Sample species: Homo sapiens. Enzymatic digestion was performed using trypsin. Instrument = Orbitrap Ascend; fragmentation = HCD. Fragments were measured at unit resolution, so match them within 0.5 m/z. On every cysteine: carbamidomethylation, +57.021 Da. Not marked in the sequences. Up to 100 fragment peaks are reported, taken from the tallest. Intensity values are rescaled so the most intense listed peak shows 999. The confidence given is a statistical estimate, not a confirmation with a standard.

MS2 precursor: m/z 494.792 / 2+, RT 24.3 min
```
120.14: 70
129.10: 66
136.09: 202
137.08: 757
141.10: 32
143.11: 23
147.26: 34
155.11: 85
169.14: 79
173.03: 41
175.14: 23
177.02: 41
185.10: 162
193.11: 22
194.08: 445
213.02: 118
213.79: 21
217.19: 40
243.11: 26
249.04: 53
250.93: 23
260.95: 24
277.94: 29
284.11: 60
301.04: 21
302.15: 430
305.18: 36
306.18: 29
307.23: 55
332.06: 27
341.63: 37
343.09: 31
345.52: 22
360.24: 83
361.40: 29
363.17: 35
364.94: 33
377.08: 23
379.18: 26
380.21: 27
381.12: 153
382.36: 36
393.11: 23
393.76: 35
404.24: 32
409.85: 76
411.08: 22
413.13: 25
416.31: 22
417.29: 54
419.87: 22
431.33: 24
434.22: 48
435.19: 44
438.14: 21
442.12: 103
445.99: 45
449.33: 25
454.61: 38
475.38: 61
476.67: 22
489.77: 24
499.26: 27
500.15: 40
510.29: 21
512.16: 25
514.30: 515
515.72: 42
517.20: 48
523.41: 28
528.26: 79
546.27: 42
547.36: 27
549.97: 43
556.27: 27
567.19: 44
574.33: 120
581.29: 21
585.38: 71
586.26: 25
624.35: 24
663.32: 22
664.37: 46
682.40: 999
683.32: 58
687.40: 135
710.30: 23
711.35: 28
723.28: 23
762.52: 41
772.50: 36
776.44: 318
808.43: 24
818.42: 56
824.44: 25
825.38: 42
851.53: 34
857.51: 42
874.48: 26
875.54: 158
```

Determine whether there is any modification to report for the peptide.
Modified: yes (a heavy SILAC label on K3 and a heavy SILAC label on K9).

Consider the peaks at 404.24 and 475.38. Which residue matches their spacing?
The spacing of 71.14 matches alanine (A), whose residue mass is 71.04.

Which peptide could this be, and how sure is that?
IGK(+8)PAPDFK(+8) (very high)

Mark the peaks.
  120.14 Imm-F
  137.08 y(1)-H2O
  143.11 a(2)
  155.11 y(1)
  302.15 y(2)
  307.23 b(3)
  404.24 b(4)
  417.29 y(3)
  475.38 b(5)
  514.30 y(4)
  585.38 y(5)
  586.26 y(5)+i
  664.37 y(6)-H2O
  682.40 y(6)
  683.32 y(6)+i
  687.40 b(7)
  857.51 y(8)-H2O
  875.54 y(8)

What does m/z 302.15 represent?
The peak at m/z 302.15 comes from y(2), that is, the last 2 residues (FK), charge 1+.

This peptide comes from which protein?
Peroxiredoxin-2 (PRDX2, P32119), residues 8 to 16.